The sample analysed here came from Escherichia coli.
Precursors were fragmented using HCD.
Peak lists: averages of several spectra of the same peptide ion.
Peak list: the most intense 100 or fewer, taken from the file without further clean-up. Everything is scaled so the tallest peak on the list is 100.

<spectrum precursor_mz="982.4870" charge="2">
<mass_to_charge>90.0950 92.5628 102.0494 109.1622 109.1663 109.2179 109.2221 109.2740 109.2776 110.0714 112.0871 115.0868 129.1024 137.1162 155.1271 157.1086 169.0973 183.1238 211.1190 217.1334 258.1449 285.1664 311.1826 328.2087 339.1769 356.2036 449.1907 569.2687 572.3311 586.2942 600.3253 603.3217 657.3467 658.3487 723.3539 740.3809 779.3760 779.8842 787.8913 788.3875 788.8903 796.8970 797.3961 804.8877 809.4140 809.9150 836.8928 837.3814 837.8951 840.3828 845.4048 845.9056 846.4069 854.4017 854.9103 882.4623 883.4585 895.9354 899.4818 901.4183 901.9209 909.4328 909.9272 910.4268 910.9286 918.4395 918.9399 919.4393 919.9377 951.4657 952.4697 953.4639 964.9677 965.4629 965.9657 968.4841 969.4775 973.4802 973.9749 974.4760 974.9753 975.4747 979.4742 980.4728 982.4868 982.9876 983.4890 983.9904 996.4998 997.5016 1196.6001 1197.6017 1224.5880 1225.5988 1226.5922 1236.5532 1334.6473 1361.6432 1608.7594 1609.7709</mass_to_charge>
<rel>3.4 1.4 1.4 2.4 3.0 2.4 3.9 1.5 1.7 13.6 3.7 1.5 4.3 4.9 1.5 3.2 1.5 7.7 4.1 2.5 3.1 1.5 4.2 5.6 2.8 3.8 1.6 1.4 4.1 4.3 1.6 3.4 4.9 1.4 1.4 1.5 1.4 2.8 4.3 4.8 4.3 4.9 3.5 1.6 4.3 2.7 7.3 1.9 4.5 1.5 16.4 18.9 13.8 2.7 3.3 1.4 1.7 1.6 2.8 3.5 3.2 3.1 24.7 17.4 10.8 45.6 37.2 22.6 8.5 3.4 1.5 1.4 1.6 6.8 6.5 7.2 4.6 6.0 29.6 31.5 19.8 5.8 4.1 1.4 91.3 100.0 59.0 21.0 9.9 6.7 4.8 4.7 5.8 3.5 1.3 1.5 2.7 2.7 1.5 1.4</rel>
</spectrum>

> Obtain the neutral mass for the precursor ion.
1962.959 Da [(m/z − 1.00728) × 2].

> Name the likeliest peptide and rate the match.
RAGAPFGPGANPMHGRDQK
Estimated probability: 0.99

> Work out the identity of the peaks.
* 110.0714 = imm H
* 112.0871 = imm R-NH3
* 129.1024 = y(1)-H2O
* 169.0973 = int(AP)
* 211.1190 = b(2)-NH3
* 258.1449 = y(2)-NH3
* 285.1664 = b(3)
* 328.2087 = a(4)
* 339.1769 = b(4)-NH3
* 356.2036 = b(4)
* 572.3311 = a(6)
* 586.2942 = y(5)-NH3
* 600.3253 = b(6)
* 603.3217 = y(5)
* 657.3467 = b(7)
* 658.3487 = b(7) isotope
* 723.3539 = y(6)-NH3
* 740.3809 = y(6)
* 779.3760 = b(16)-NH3^2
* 787.8913 = b(16)^2
* 788.3875 = b(16)^2 isotope
* 788.8903 = b(16)^2 2nd isotope
* 804.8877 = y(15)^2
* 836.8928 = b(17)-NH3^2
* 837.3814 = b(17)-NH3^2 isotope
* 845.4048 = b(17)^2
* 845.9056 = b(17)^2 isotope
* 846.4069 = b(17)^2 2nd isotope
* 854.4017 = y(7)-NH3
* 882.4623 = b(10)
* 895.9354 = y(18)-NH3^2
* 909.4328 = b(18)^2
* 968.4841 = y(8)
* 969.4775 = y(8) isotope
* 973.4802 = precursor-H2O^2
* 973.9749 = precursor-NH3^2
* 974.4760 = precursor-NH3^2 isotope
* 974.9753 = precursor-NH3^2 2nd isotope
* 975.4747 = precursor-NH3^2 3rd isotope
* 979.4742 = b(11)-NH3
* 980.4728 = b(11)-NH3 isotope
* 982.4868 = precursor^2
* 982.9876 = precursor^2 isotope
* 983.4890 = precursor^2 2nd isotope
* 983.9904 = precursor^2 3rd isotope
* 996.4998 = b(11)
* 997.5016 = b(11) isotope
* 1196.6001 = a(13)
* 1197.6017 = a(13) isotope
* 1224.5880 = b(13)
* 1225.5988 = b(13) isotope
* 1226.5922 = b(13) 2nd isotope
* 1361.6432 = b(14)
* 1608.7594 = y(15)
* 1609.7709 = y(15) isotope

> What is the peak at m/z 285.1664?
Ion b(3) is the peak at m/z 285.1664: the first 3 residues (RAG), charge 1+.